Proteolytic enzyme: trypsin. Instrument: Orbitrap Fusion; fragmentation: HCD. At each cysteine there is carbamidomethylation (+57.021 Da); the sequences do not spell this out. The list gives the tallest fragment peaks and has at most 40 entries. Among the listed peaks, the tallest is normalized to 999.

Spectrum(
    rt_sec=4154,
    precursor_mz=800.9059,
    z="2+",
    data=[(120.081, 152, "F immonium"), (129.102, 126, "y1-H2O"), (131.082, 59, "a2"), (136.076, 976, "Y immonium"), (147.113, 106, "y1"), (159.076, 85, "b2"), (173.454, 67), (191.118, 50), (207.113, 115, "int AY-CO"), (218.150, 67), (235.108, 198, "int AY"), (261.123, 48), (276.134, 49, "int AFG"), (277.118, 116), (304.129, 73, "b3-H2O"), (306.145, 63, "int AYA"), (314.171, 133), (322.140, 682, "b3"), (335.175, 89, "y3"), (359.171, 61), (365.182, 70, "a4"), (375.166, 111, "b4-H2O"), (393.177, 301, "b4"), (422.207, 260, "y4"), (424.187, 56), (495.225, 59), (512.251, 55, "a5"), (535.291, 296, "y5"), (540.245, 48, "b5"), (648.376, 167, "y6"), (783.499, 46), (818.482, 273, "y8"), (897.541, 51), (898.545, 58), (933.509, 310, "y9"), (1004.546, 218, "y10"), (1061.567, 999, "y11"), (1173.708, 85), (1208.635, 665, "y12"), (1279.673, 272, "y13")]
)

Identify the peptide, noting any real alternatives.
SAYAFGADGLILSGMK - 0.99

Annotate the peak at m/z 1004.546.
The peak at m/z 1004.546 is the ion y10, which here means the last 10 residues (ADGLILSGMK), charge 1+.

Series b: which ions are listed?
b2, b3, b4 and b5.

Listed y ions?
y1, y3, y4, y5, y6, y8, y9, y10, y11, y12 and y13.

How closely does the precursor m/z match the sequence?
Against the calculated m/z of 800.9056, the error is +0.4 ppm.